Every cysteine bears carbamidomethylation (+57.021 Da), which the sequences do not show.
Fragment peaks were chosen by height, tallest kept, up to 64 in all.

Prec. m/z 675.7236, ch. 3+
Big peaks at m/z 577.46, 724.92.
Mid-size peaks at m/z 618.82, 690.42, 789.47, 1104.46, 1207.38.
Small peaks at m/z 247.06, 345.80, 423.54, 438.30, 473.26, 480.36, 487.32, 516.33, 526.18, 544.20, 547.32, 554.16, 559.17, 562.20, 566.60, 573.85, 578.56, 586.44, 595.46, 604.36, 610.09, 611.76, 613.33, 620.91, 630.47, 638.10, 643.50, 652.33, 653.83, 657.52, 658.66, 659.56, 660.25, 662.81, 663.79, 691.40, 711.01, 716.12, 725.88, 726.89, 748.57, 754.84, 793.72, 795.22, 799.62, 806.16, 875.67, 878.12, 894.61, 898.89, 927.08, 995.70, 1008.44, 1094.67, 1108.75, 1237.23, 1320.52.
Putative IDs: {"EALKPNLLEDLVLPGFTR": "90%"}
Mods: none
Theoretical neutral mass: 2024.1306 Da
Mass error: +9.0 ppm
Bonds covered: 8 of 17
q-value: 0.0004
Observed mass: 2024.149 Da
Assignments: [(577.46, "y5"), (724.92, "b13++"), (789.47, "y7"), (690.42, "y6"), (618.82, "b11++"), (659.56, "b12-H2O++"), (562.20, "b10++"), (875.67, "b16++"), (691.40, "y6 M+1"), (748.57, "b7-H2O"), (630.47, "y11++"), (345.80, "y6++"), (573.85, "y10++"), (578.56, "y5 M+1"), (480.36, "y4")]

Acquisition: The study's record names Acetobacterium wieringae and Anaerotignum neopropionicum DSM 3847. Conditions of this sample: strain: Acetobacterium wieringae strain JM + Anaerotignum neopropionicum DSM 3847; material: cell pellet; treatment: carbon monoxide with 20 mM acetate; medium: basal medium with 1 mM formate, 0.1 g/L yeast extract, 20 mM acetate, CO/N2/CO2 (50:30:20) headspace; time: day 15; extract: SDS lysate, in-gel trypsin digest; fraction: gel slice 1. Protease used: trypsin. Acquired on LTQ Orbitrap with CID. Low-resolution MS/MS; allow 0.5 m/z on fragment masses.